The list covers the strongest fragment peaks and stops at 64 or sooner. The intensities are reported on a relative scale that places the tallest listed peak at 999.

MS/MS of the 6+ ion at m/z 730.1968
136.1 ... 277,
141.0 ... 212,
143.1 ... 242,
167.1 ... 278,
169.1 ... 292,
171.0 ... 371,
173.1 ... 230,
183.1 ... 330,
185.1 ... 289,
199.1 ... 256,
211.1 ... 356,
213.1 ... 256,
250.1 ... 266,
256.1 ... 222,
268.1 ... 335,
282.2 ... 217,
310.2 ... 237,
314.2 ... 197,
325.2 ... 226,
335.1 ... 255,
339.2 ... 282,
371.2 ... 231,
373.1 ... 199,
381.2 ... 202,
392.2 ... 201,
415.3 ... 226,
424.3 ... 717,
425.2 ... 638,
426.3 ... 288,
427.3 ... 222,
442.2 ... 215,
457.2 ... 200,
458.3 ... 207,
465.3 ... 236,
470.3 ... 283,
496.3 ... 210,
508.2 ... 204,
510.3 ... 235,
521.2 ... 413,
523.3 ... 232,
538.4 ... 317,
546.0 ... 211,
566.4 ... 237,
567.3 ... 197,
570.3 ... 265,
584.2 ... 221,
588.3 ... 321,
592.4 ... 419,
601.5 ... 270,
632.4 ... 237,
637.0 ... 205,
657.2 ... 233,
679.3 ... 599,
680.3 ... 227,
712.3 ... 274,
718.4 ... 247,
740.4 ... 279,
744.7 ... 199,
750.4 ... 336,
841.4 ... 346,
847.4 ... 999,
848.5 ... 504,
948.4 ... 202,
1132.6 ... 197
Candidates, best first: no reliable match
Measured neutral mass: 4375.137 Da

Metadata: Sample source (organism): Mus musculus. Recorded on Orbitrap Fusion Lumos. Expect fragment mass errors of up to 0.5 m/z.